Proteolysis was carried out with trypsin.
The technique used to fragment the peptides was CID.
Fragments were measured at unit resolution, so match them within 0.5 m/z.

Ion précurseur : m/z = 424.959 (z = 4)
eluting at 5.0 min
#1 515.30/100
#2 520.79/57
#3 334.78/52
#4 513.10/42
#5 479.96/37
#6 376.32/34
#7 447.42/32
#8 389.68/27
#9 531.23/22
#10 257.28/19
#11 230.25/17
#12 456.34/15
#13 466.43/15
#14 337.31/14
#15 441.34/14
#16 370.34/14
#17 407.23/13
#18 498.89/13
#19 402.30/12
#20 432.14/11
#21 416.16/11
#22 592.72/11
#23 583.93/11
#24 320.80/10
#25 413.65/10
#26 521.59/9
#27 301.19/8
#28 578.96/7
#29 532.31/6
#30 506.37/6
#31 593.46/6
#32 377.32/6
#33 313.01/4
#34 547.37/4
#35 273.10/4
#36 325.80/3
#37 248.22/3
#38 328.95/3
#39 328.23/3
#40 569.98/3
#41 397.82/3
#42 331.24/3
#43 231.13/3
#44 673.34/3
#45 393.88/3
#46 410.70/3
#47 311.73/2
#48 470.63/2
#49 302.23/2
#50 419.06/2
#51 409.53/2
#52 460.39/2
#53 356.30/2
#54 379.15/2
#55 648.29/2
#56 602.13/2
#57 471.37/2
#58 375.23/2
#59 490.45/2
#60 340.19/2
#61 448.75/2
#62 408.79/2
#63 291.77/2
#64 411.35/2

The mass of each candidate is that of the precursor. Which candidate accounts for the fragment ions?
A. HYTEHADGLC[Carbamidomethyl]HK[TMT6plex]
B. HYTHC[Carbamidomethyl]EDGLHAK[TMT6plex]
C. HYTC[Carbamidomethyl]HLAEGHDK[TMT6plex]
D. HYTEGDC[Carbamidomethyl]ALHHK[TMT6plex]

The answer is A. Ion matches (b and y): 22 for A, 11 for B, 11 for C and 16 for D.

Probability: 98%
Fragment annotation:
m/z 376.32: y1
m/z 673.34: y3
m/z 337.31: y3++
m/z 479.96: y6++
m/z 515.30: y7++
m/z 466.43: y10+++
m/z 520.79: y11+++
m/z 301.19: b2
m/z 402.30: b3
m/z 531.23: b4
m/z 334.78: b5++
m/z 370.34: b6++
m/z 456.34: b8++
m/z 592.72: b10++
m/z 441.34: b11+++
m/z 447.42: b8-H2O++
m/z 273.10: a2
m/z 257.28: y2++ or b4-H2O++
m/z 389.68: y8+++ or b10-H2O+++
m/z 513.10: b9++ or y2
m/z 583.93: y8++ or b10-H2O++
m/z 377.32: y1 13C
m/z 532.31: b4 13C